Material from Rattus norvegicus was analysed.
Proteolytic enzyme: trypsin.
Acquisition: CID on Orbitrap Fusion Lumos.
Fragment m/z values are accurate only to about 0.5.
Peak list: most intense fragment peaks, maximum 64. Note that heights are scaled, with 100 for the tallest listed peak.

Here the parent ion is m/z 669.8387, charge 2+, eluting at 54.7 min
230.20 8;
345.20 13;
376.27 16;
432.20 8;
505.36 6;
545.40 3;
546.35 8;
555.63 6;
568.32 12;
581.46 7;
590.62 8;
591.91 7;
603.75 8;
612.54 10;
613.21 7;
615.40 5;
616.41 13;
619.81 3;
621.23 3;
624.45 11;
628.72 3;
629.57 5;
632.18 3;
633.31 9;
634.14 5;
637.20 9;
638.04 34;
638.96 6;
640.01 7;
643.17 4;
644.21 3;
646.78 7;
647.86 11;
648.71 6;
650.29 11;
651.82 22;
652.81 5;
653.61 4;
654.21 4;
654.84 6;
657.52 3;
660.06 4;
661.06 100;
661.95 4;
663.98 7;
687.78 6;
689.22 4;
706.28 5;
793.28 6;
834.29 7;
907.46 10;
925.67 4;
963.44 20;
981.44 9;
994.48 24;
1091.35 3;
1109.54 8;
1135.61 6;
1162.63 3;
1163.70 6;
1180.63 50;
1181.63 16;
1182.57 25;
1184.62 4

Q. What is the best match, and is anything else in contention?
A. [TMT6plex]-DSNC[Carbamidomethyl]QEK[TMT6plex]
Reliability: confident, 99%

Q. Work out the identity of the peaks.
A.
mz,ion
345.20,b1
376.27,y1
432.20,b2
505.36,y2
546.35,b3
615.40,y3-H2O
616.41,y3-NH3
633.31,y3
634.14,y3 iso1
661.06,precursor-H2O^2
689.22,b4-NH3
706.28,b4
834.29,b5
907.46,y5
963.44,b6
994.48,y6

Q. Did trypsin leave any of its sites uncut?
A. Zero.